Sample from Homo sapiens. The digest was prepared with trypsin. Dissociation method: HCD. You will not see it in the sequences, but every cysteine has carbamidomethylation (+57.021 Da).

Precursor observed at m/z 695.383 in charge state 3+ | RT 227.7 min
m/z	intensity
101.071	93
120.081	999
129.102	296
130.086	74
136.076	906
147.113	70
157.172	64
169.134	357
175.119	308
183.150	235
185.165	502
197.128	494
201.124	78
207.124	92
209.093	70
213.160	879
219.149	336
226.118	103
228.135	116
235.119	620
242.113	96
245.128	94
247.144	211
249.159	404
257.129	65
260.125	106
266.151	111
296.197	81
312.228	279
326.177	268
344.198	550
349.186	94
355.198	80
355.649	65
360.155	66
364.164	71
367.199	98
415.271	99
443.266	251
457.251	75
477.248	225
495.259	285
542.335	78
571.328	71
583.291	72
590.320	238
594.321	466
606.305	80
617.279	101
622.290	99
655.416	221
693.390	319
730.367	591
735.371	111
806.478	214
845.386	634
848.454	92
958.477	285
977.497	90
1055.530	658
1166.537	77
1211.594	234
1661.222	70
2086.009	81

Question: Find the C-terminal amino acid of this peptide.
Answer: That is arginine (R).

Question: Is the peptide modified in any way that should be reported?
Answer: No, none to report.

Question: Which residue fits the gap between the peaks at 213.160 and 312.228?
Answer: For a gap of 99.068, the match is valine (V), with residue mass 99.068.

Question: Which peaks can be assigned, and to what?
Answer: immonium Q (101.071) | immonium F (120.081) | y1 (175.119) | a2 (185.165) | b2 (213.160) | b3 (312.228) | int. VFP (344.198) | int. VFPV (443.266) | y4 (457.251) | int. PVFVQ (571.328) | y10-H2O++ (583.291) | y5 (617.279) | b6 (655.416) | y6 (730.367) | y7 (845.386) | y8 (958.477) | y9 (1055.530)

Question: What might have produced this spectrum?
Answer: VLVFPVFVQPLDLCNPAR
Est. probability: 0.99
Runners-up: none close

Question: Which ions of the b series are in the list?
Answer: b2, b3 and b6.